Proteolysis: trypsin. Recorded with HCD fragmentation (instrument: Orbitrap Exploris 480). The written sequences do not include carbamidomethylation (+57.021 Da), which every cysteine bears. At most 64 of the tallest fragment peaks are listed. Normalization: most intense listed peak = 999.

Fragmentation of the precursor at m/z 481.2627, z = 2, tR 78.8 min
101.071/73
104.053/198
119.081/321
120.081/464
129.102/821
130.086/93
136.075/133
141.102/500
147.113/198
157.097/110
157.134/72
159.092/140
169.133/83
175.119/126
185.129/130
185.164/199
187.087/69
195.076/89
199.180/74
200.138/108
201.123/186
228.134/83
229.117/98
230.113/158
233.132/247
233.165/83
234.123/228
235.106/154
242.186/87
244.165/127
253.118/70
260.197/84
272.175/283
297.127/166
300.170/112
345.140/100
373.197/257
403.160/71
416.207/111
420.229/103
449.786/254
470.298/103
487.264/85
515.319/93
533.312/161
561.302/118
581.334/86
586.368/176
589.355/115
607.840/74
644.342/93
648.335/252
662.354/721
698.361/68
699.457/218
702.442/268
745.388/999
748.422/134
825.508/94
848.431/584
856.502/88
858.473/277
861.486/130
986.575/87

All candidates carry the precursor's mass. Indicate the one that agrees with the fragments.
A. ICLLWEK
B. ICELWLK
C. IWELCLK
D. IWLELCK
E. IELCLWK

C - IWELCLK. Number of matched b and y ions: 2 for A, 4 for B, 7 for C, 5 for D and 2 for E.

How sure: 99%
Assigned peaks: 129.10 is y1-H2O; 130.09 is y1-NH3; 147.11 is y1; 159.09 is imm. W; 242.19 is y2-H2O; 260.20 is y2; 272.18 is a2; 300.17 is b2; 416.21 is y6-NH3++; 420.23 is y3; 533.31 is y4; 644.34 is y5-H2O; 662.35 is y5; 848.43 is y6